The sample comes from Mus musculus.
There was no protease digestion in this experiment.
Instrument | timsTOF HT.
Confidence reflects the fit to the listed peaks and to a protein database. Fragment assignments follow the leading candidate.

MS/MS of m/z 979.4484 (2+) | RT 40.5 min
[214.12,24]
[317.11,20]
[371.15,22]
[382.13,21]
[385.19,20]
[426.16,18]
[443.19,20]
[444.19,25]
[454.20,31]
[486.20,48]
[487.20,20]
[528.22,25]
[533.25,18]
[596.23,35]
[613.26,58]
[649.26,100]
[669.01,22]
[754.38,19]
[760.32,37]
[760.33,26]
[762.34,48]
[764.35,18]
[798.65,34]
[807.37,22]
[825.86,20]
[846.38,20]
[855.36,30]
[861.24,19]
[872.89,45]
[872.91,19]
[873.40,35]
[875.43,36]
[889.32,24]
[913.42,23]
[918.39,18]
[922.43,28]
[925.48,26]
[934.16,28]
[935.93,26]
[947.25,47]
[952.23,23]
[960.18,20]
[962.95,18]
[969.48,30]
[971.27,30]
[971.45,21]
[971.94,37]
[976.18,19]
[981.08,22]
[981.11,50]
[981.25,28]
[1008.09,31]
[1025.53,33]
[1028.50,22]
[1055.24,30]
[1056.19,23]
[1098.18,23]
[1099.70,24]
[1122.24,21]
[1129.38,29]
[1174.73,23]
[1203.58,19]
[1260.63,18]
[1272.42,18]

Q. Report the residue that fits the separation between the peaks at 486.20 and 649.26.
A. Subtraction gives 163.06, which matches the residue mass of tyrosine (Y) (163.06).

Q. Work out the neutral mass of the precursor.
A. The value is 1956.882 Da, the product of (m/z − 1.00728) and 2.

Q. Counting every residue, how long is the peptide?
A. It has 17 residues.

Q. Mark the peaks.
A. b2 (214.12); internal-NDS (317.11); b4-NH3 (426.16); b4 (443.19); y4 (486.20); b6-H2O (613.26); y5 (649.26); b7-H2O (760.32); y6 (762.34); y14-NH3++ (807.37); y15++ (872.89); y7 (875.43); b16++ (913.42); b9-H2O (918.39); y16++ (922.43)

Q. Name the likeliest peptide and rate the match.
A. NVNDSTFTGFLLYHDTN
ID confidence: almost certain